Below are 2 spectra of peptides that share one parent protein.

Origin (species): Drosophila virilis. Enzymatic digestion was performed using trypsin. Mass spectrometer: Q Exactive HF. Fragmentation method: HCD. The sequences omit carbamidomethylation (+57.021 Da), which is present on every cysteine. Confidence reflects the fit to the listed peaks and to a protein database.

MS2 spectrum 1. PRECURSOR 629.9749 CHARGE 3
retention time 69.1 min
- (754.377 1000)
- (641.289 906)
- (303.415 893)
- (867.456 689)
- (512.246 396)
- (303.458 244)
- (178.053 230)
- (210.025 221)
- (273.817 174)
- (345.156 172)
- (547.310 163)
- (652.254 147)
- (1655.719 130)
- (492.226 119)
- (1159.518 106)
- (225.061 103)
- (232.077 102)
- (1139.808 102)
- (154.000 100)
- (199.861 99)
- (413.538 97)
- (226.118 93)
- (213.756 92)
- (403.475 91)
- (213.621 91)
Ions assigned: 232.077 (b2), 345.156 (b3), 492.226 (b4), 512.246 (y4), 641.289 (y5), 652.254 (b5), 754.377 (y6), 867.456 (y7)
Matches:
1. CAIFCVGNVLLESSYR (0.99)

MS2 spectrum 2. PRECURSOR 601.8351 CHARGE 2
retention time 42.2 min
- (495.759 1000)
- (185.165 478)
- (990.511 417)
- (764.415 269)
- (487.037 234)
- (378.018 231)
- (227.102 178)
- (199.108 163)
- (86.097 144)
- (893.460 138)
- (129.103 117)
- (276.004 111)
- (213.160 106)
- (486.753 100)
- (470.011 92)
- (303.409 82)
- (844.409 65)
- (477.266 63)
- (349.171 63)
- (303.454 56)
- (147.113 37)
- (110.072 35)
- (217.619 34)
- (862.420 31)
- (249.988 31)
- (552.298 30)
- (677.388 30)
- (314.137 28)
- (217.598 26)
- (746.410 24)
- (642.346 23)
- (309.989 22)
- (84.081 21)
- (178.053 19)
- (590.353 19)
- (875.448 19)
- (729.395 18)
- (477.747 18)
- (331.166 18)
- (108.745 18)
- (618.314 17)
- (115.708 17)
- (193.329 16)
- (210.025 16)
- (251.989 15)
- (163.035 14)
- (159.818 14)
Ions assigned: 84.081 (imm(K-NH3)), 86.097 (imm(L/I)), 129.103 (y1-H2O), 147.113 (y1), 185.165 (a2), 199.108 (int(PE-CO)), 213.160 (b2), 227.102 (int(PE)), 314.137 (int(PES)), 331.166 (y3-H2O), 349.171 (y3), 477.266 (y4), 486.753 (y9-H2O²⁺), 495.759 (y9²⁺), 552.298 (y10²⁺), 590.353 (y5), 642.346 (int(PESSIK)), 677.388 (y6), 746.410 (y7-H2O), 764.415 (y7), 875.448 (y8-H2O), 893.460 (y8), 990.511 (y9)
Matches:
1. VLPESSIKSDK (0.99)

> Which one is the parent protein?
Exosome complex component CSL4 (Dvir\GJ14547, B4LV32).

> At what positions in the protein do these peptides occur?
CAIFCVGNVLLESSYR (99-114), VLPESSIKSDK (204-214).

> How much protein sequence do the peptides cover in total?
Covered: 27 of 214 residues = 13%.